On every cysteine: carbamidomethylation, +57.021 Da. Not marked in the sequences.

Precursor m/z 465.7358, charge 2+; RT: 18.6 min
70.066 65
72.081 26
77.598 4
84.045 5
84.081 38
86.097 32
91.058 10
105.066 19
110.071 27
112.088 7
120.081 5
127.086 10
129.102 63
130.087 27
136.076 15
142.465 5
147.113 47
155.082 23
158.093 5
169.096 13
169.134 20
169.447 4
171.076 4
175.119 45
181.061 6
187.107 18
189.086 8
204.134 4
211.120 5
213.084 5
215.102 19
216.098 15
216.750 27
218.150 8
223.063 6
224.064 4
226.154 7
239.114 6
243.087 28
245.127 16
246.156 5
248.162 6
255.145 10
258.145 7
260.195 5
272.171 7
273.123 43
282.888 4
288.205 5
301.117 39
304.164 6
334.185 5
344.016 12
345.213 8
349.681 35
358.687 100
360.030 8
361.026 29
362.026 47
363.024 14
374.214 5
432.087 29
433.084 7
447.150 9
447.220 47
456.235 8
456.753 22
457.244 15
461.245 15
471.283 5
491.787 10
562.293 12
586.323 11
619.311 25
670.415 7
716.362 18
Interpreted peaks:
y1: 175.119
y3: 374.214
y4: 461.245
y5: 562.293
y6: 619.311
y7: 716.362
y7++: 358.687
b2: 215.102
y1-NH3: 158.093
y7-H2O++: 349.681
a2: 187.107
imm P: 70.066
imm V: 72.081
imm Q-NH3: 84.045
imm R-NH3: 112.088
Best candidate: VDPGTSAQR
Certainty: high, 99%
Modified residues: none
Monoisotopic mass: 929.4567 Da
Error: +0.4 ppm
Share of listed intensity explained: 30%
Cleavages seen: 6 of 8
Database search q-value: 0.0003
From protein: Na(+)/H(+) exchange regulatory cofactor NHE-RF4 (Nherf4, Q99MJ6)
Position in protein: 78-86
Protein's organism: Mus musculus
Measured neutral mass: 929.457 Da

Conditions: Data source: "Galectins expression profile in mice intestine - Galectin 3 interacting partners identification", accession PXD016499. Species: Mus musculus. Conditions of this sample: strain: C57BL/6; material: jejunum enterocytes. Digestion enzyme: trypsin. Dissociation method: HCD.